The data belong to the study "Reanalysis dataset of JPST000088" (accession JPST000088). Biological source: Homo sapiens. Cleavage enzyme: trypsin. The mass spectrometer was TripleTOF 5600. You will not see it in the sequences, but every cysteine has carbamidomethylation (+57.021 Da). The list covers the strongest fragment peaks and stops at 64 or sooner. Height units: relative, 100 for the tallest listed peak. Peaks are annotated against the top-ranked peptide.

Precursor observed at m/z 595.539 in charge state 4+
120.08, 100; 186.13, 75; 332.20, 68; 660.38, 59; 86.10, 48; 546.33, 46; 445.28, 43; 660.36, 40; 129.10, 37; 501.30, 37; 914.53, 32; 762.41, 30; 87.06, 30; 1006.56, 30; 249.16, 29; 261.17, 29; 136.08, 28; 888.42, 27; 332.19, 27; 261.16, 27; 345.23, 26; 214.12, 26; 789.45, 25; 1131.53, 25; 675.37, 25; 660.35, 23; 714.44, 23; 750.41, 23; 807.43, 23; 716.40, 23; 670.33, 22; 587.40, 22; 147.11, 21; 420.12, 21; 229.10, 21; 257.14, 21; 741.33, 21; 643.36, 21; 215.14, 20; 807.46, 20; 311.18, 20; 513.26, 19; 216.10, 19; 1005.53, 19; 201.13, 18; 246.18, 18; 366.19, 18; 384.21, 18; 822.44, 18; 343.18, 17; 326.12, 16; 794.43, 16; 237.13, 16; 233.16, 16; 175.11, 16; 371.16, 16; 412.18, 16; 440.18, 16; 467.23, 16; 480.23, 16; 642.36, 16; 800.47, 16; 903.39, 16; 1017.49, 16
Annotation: 147.11 [y_1], 261.16 [y_2], 445.28 [y_4], 546.33 [y_5], 660.36 [y_6], 807.43 [y_7], 214.12 [b_2], 129.10 [y_1-H2O], 642.36 [y_6-H2O], 1017.49 [y_9-H2O], 87.06 [a_1], 186.13 [a_2], 86.10 [L/I immonium], 120.08 [F immonium]
Assignment: NVNNEVHFFENNNFNTIANK - 90%
Molecular formula: C104H151N31O34
Bonds covered: 7 of 19
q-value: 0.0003
Species: Homo sapiens
Measured neutral mass: 2378.127 Da
Residues whose order the peaks leave open: N1-V2, N3-N13, I17-A18